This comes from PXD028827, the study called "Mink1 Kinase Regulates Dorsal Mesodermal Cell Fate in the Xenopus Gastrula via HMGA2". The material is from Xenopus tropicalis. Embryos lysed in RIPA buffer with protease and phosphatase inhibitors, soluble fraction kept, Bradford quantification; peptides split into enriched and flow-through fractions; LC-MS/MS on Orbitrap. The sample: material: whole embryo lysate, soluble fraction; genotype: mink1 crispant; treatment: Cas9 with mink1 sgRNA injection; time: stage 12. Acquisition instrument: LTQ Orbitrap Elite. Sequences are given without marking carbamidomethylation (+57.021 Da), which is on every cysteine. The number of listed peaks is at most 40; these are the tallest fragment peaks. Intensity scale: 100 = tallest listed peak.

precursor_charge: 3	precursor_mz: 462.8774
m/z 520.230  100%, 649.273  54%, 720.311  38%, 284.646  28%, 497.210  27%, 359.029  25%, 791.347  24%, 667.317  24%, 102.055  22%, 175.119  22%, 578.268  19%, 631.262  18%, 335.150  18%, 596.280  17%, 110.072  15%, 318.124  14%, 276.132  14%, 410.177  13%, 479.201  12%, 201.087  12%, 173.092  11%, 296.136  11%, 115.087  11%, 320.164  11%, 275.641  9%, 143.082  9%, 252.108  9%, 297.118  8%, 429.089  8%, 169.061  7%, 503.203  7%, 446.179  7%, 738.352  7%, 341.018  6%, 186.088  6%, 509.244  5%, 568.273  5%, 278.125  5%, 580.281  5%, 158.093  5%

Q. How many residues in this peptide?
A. 13 residues long.

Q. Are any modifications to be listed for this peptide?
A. No modification to report.

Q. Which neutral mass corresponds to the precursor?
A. Using (m/z − 1.00728) × 3, the mass is 1385.610 Da.

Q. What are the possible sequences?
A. SAHNSVAAEGQCR
Certainty: 99%

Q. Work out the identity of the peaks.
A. 175.119 is y_1 | 335.150 is y_2 | 520.230 is y_4 | 649.273 is y_5 | 720.311 is y_6 | 791.347 is y_7 | 296.136 is b_3 | 410.177 is b_4 | 497.210 is b_5 | 596.280 is b_6 | 667.317 is b_7 | 738.352 is b_8 | 158.093 is y_1-NH3 | 318.124 is y_2-NH3 | 446.179 is y_3-NH3 | 503.203 is y_4-NH3 | 252.108 is y_4-NH3++ | 631.262 is y_5-H2O | 278.125 is b_3-H2O | 479.201 is b_5-H2O | 578.268 is b_6-H2O | 115.087 is internal AA-CO | 143.082 is internal AA | 173.092 is internal AE-CO | 186.088 is internal GQ | 201.087 is internal AE | 102.055 is imm(E) | 110.072 is imm(H)

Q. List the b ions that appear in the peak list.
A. b3, b4, b5, b6, b7 and b8.

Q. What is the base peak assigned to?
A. Ion: y_4. m/z: 520.230. Corresponds to the last 4 residues (GQCR), charge 1+.

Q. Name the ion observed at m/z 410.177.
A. Peak m/z 410.177 -> b_4: the first 4 residues (SAHN), charge 1+.

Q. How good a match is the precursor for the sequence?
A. The theoretical m/z is 462.8775, which gives an error of -0.2 ppm.